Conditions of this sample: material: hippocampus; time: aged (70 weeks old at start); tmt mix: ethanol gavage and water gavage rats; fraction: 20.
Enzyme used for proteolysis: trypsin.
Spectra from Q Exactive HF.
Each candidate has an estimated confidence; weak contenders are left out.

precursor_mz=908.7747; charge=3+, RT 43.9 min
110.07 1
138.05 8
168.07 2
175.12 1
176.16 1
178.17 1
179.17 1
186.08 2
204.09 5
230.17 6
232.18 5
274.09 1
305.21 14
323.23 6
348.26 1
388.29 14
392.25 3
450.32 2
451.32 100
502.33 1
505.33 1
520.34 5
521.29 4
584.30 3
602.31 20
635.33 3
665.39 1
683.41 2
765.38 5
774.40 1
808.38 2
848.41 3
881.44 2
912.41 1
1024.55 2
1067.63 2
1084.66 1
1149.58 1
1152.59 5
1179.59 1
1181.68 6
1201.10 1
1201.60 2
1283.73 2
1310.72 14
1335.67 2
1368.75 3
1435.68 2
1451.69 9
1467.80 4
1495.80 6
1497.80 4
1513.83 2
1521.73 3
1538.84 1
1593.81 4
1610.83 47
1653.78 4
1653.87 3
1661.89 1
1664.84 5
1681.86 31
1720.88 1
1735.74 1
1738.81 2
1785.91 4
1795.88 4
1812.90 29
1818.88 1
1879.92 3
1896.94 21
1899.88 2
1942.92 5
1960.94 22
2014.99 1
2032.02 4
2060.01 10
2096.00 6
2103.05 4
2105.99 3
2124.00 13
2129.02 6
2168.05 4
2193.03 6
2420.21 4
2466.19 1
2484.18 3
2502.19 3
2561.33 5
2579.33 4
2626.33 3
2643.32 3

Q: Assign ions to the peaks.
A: y_1 +K(+304.21) at 451.32, y_2 +C(+47.98) at 602.31, y_3 +Y at 765.38, y_4 +M(+15.99) at 912.41, b_1 +(+304.21)-S at 392.25, b_2 +E at 521.29, b_3 +N at 635.33, b_4 +K(+304.21) at 1067.63, b_5 +N at 1181.68, b_6 +E at 1310.72, b_8 +GQ at 1495.80, b_9 +D at 1610.83, b_10 +A at 1681.86, b_11 +M at 1812.90, y_2-H2O at 584.30, y_4-CH4SO at 848.41, b_9-NH3 at 1593.81, b_10-NH3 at 1664.84, b_11-NH3 at 1795.88, b_12-NH3 at 1942.92, b_13-NH3 at 2105.99, a_8 at 1467.80, a_10 at 1653.87, tag ion at 305.21

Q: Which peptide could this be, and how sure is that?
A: (+304.21)-SENK(+304.21)NEGQDAMM(+15.99)YC(+47.98)K(+304.21)
Confidence: probable

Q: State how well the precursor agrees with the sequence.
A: 0.0 ppm, based on a calculated m/z of 908.7747.